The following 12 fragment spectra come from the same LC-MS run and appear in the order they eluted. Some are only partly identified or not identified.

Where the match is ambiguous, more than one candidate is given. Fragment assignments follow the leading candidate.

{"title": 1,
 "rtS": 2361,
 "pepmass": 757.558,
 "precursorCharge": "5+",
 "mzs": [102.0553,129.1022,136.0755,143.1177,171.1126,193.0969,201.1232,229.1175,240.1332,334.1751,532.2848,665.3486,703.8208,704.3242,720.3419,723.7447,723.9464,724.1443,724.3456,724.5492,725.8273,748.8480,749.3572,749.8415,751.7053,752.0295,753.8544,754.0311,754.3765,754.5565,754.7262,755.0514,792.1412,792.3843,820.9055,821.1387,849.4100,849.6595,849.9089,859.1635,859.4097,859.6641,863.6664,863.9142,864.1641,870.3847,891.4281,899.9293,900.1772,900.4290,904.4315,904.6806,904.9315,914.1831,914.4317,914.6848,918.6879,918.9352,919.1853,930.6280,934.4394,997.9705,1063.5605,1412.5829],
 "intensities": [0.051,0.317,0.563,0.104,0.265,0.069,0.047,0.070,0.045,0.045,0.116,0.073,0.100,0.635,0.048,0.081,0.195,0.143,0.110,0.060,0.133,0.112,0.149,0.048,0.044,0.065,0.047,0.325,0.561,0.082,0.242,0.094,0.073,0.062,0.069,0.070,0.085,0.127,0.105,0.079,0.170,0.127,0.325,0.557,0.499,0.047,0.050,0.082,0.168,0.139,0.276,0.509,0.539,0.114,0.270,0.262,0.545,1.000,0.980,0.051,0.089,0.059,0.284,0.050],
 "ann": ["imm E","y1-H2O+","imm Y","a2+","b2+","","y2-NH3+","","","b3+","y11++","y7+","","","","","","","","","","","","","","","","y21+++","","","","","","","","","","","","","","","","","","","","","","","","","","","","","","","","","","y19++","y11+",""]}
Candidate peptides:
- LGYGDDTTEKTQTNHKEENTSNEKPSTITSATSAK (0.60)
- none of these (0.40)

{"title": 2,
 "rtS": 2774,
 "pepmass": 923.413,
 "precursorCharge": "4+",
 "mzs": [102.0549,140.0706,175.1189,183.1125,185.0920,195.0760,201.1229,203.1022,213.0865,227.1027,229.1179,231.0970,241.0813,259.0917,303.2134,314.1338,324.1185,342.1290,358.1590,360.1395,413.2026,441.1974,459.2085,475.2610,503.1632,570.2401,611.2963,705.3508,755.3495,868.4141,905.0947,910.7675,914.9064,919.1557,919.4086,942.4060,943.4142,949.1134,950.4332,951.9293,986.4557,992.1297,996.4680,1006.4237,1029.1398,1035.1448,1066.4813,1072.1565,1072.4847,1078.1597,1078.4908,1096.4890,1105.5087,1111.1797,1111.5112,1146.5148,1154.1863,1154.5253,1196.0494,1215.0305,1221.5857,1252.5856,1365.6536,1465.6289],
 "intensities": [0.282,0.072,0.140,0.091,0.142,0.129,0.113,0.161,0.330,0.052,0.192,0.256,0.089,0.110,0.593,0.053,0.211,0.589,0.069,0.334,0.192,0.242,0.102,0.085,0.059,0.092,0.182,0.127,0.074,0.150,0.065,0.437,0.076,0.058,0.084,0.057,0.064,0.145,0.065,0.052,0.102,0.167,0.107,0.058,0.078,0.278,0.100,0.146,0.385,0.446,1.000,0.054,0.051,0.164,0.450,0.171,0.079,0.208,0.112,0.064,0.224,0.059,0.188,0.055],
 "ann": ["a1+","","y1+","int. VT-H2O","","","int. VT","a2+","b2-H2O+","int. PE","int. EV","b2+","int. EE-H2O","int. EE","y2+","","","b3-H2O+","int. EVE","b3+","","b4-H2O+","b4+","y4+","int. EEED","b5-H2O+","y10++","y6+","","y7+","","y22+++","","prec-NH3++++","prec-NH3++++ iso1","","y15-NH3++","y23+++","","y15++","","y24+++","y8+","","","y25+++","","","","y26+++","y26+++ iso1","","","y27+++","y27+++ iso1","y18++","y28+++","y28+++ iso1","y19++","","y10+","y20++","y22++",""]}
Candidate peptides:
- ETEVEEEDPELVTC(cam)KHQC(cam)QQPQQYTEGDKR (0.99)
Molecular formula: C151H236N44O60S2

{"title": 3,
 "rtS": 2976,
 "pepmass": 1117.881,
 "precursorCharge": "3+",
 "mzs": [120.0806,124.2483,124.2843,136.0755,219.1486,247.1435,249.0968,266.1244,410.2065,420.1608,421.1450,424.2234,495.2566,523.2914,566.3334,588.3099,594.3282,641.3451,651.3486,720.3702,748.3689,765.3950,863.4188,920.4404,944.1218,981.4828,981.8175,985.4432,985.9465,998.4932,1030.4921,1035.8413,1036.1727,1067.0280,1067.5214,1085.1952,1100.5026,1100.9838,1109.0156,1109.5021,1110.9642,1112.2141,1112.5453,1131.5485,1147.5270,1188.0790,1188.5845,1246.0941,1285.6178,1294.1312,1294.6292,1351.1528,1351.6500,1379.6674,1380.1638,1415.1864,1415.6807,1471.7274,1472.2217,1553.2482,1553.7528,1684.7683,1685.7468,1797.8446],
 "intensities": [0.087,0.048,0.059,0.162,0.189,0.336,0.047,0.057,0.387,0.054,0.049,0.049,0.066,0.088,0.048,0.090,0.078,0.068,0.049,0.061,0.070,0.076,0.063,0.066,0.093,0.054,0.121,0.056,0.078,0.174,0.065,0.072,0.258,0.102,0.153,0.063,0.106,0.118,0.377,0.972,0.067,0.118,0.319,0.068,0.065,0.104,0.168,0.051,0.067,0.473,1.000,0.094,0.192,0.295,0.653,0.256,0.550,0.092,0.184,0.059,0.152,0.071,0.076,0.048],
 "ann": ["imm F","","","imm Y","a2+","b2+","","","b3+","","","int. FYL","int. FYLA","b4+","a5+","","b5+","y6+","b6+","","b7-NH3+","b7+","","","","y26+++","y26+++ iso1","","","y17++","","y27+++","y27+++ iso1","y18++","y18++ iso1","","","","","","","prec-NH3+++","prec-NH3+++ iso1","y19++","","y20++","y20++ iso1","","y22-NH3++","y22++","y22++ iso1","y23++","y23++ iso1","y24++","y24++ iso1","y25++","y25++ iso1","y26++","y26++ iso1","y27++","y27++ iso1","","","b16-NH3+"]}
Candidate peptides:
- VFYLAGNPDIEHPETMQQQQQQKSHGGRK (0.90)
Molecular formula: C144H223N45O46S

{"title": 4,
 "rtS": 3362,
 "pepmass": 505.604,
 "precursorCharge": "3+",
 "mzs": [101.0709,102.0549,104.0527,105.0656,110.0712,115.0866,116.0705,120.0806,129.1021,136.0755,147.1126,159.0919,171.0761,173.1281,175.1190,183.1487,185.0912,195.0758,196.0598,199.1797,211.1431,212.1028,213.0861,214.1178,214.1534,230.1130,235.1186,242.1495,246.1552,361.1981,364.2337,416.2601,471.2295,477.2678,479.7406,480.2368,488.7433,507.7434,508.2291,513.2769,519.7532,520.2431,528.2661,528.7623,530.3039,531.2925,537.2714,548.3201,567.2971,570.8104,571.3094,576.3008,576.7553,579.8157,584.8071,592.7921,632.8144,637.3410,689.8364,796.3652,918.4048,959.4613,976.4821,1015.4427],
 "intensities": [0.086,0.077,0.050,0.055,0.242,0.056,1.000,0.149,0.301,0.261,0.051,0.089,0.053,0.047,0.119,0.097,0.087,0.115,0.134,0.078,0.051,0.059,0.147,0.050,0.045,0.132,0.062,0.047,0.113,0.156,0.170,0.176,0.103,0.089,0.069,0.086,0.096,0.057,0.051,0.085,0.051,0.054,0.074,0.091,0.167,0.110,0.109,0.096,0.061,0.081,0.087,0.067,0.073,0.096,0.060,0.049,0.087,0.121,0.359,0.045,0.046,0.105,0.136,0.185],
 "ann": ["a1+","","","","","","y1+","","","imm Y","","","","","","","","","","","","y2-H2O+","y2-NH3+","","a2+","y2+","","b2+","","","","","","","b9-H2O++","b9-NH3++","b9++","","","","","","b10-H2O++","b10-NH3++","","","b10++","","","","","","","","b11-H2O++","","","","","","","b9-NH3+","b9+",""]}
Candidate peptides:
- QLKYQGNSGPLVNP (0.90)
Molecular formula: C67H107N19O21

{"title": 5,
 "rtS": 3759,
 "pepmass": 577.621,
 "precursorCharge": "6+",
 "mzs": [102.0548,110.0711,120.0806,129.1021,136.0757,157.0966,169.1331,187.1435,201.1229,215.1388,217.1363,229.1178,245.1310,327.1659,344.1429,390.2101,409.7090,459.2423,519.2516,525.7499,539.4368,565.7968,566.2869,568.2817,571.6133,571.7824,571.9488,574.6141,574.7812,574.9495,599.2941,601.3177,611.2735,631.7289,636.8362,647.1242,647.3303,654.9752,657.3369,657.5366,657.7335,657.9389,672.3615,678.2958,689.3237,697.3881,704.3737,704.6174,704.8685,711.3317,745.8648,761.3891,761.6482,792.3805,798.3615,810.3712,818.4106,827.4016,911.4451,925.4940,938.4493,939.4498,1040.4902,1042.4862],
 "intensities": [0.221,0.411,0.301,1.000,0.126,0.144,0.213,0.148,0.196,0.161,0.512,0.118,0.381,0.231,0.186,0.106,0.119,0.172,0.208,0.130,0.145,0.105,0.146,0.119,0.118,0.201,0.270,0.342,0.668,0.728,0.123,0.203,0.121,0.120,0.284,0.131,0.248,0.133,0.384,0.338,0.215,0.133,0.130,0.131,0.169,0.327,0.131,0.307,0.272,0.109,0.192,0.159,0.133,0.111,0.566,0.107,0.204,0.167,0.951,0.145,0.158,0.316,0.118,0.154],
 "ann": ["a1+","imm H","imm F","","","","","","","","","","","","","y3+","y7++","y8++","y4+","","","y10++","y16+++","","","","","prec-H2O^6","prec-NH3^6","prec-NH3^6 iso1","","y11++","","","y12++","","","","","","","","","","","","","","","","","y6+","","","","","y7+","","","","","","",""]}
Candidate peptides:
- ETHELGAHFESLADKVTDHAAANVVGNKESQR (0.90)
Molecular formula: C146H230N46O52

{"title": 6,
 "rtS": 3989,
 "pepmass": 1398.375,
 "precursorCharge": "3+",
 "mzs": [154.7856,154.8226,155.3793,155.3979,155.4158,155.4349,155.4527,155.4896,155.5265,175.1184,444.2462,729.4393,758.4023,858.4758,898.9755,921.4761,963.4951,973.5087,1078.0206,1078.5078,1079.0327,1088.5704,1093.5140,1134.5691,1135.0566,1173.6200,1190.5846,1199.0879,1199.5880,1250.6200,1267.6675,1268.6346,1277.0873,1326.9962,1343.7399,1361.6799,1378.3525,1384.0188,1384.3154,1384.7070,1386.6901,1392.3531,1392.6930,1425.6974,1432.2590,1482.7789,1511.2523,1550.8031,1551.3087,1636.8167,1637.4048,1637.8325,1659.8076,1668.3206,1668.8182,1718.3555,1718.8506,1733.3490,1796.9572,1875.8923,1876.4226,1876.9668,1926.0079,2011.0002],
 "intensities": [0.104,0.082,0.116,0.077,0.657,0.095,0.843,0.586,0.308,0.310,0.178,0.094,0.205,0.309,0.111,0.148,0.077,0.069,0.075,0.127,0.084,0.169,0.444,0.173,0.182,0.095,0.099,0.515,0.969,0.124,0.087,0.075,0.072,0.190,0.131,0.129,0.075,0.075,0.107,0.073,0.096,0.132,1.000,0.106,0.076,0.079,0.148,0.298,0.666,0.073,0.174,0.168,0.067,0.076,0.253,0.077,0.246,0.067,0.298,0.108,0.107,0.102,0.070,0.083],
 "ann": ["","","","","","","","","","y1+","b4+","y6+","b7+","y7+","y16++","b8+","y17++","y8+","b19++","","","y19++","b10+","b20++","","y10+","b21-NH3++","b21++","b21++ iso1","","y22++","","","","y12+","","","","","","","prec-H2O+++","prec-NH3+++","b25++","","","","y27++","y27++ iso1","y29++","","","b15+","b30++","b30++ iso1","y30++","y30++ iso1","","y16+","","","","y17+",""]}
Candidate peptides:
- SKLDSQVYGDHTSQITKEHLEPNLEGLTVDEAIQNKR (0.90)
Molecular formula: C179H290N52O64

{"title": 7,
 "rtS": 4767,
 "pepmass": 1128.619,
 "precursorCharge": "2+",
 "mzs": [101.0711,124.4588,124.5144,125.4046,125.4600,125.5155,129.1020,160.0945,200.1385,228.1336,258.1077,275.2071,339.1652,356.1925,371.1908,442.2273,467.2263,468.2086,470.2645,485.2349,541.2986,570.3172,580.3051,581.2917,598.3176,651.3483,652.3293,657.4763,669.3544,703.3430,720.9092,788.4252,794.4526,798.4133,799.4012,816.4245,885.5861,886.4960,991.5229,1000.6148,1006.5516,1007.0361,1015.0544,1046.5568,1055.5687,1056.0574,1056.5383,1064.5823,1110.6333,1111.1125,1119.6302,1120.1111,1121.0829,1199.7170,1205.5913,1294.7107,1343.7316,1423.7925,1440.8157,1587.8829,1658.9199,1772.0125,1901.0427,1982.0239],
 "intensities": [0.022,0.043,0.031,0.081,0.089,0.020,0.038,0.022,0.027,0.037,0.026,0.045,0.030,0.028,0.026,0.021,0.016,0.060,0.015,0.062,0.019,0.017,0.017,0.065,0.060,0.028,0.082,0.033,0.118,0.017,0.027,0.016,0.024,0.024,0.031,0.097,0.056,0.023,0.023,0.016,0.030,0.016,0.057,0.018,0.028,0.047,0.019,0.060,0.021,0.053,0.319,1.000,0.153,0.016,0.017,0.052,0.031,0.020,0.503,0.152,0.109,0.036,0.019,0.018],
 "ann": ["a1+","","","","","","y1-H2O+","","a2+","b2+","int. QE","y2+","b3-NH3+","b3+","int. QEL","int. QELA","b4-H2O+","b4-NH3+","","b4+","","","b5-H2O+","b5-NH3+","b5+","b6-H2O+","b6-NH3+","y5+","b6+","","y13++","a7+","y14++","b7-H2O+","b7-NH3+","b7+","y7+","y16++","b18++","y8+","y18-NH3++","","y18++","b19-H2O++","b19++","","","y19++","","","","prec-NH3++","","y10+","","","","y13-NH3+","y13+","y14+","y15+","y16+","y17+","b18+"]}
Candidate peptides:
- QVQELAFPGSAQDVERLLKK (0.99)
Molecular formula: C100H166N28O31

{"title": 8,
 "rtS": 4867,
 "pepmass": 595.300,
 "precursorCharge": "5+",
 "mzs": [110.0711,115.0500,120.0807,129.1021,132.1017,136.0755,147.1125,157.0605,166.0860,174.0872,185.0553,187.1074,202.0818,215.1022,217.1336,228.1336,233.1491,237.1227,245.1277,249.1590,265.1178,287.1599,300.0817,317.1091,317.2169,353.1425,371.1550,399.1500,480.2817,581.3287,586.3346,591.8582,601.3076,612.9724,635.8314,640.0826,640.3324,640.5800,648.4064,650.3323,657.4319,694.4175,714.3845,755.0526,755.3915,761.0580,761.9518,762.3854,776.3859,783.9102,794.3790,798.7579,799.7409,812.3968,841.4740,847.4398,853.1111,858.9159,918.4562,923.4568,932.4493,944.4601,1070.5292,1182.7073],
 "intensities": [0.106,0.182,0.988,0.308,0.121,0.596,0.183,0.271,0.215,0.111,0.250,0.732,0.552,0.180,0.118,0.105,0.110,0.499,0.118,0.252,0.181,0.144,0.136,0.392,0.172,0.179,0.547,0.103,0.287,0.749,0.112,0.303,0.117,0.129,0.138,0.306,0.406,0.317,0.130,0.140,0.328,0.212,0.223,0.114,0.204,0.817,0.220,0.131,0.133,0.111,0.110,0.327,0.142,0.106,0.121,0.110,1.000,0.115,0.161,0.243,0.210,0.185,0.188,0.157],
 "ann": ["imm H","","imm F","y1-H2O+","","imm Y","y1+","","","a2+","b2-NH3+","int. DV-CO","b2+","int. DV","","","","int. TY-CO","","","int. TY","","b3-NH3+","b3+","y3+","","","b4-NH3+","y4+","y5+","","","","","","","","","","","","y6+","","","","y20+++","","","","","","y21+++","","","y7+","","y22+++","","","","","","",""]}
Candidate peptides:
- SNDVYLPRDEAFGHLKSSDFLTYGLK (0.90)
Molecular formula: C135H202N34O42

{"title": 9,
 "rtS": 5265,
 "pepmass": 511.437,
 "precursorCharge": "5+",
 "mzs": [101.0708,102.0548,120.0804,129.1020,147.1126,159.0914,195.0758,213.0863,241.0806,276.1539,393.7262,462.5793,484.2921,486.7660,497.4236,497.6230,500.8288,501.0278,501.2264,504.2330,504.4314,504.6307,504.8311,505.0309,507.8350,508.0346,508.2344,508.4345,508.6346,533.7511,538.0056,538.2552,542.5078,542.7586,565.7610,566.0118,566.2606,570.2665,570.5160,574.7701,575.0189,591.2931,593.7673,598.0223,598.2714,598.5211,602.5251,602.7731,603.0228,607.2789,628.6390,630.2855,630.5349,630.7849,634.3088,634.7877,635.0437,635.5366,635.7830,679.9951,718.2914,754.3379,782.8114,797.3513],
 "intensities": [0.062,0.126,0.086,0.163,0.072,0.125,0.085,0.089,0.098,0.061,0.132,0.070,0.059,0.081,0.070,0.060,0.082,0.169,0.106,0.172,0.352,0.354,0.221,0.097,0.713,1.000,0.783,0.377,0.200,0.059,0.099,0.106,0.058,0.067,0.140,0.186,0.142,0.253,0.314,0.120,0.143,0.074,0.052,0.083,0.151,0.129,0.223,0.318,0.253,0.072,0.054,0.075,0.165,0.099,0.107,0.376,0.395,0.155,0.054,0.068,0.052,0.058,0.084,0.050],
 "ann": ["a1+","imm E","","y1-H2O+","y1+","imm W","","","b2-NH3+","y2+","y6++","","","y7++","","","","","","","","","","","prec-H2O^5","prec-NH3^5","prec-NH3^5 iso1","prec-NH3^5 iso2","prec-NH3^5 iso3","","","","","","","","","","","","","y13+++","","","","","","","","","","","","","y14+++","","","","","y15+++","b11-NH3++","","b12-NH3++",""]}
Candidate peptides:
- QEEEHEQREEQEWPRKEEK (0.90)
Molecular formula: C106H161N33O41

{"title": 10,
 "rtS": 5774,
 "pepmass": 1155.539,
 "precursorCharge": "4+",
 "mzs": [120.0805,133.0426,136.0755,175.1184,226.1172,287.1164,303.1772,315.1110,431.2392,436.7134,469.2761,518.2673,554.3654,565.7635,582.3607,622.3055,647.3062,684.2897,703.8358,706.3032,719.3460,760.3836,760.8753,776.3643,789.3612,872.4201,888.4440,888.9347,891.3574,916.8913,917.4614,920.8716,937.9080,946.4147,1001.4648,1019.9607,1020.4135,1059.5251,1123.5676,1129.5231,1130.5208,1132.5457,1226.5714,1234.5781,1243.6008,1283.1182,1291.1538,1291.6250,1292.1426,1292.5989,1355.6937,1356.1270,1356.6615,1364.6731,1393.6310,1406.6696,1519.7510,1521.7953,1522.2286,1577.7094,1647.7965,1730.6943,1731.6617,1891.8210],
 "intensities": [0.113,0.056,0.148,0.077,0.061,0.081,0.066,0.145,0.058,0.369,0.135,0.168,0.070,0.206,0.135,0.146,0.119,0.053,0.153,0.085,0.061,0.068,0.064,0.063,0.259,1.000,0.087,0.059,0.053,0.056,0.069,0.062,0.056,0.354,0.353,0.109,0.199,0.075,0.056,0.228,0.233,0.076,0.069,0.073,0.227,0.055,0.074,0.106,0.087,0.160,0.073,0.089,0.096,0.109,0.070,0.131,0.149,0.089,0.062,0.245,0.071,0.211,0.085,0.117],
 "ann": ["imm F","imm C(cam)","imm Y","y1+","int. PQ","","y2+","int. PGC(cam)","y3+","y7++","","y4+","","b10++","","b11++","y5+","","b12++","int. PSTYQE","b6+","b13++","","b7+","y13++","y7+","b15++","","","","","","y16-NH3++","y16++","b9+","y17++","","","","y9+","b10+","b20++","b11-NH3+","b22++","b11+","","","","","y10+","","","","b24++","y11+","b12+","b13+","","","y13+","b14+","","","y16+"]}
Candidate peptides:
- RPSYTNGPQEIYIQQGNGIFGM(ox)IFPGC(cam)PSTYQEPQESQQR (0.99)
Molecular formula: C201H300N56O66S2

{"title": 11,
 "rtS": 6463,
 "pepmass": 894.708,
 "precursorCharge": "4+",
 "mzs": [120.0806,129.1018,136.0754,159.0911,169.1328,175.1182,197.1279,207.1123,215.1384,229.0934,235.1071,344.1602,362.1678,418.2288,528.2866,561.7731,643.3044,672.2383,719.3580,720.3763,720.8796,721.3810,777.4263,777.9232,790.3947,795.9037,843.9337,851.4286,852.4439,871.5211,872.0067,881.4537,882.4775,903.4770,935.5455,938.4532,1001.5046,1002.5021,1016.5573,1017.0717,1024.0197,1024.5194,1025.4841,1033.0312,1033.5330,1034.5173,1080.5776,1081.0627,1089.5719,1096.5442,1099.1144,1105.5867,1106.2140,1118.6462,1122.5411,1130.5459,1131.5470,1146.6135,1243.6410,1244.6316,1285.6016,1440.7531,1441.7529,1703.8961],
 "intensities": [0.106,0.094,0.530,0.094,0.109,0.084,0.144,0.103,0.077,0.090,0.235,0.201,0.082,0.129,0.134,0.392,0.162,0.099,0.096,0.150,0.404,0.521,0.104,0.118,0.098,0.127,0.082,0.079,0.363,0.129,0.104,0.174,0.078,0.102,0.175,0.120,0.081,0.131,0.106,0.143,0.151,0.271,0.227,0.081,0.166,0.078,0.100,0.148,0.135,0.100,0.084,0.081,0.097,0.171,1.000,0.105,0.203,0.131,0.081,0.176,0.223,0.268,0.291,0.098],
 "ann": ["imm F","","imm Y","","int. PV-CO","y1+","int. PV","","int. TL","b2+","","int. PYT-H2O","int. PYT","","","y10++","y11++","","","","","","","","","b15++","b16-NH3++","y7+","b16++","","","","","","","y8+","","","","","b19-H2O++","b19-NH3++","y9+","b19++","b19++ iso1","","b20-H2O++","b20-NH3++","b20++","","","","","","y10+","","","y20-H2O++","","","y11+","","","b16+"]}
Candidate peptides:
- NNDPSLQGNRLGPVQLPYTLLYPSSEEGLTFR (0.90)
Molecular formula: C159H247N43O51

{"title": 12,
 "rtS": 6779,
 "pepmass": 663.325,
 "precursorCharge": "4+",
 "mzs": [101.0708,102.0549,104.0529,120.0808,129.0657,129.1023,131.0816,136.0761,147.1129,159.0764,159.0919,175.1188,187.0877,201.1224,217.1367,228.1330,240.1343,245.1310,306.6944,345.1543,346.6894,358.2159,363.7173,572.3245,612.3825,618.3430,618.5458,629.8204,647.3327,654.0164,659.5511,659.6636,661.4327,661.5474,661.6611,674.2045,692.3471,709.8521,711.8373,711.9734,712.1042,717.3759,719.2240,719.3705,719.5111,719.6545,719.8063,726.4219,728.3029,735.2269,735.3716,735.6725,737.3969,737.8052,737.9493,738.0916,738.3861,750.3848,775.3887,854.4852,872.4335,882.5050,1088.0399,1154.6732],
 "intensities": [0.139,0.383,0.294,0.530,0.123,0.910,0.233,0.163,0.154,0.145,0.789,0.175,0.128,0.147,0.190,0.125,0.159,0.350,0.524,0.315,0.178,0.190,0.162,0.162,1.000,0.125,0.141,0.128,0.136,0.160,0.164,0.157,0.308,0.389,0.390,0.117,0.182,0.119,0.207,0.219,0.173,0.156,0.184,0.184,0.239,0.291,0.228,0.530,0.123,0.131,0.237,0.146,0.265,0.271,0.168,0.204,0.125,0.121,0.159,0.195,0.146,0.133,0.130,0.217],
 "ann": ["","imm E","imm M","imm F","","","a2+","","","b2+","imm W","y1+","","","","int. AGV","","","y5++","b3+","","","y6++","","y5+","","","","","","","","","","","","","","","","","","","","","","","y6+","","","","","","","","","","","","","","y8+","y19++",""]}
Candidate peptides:
- SAWMTDEEFAREMLAGVNPNLIR (0.90)
Molecular formula: C115H180N32O36S2

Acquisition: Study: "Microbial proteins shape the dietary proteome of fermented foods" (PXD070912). Metaproteomic survey of 17 fermented foods, each analysed in triplicate, to measure how much microbial protein contributes to the food proteome. This subset holds three tempeh runs. Bead-beating lysis in 5% SDS, S-Trap digestion with trypsin, 1 µg peptides on 75 cm PepMap C18 nanoLC, 140 min gradient, Orbitrap Exploris 480 DDA top-15. Proteolysis: trypsin. Peptides were fragmented with HCD and the spectra were recorded on Orbitrap Exploris 480.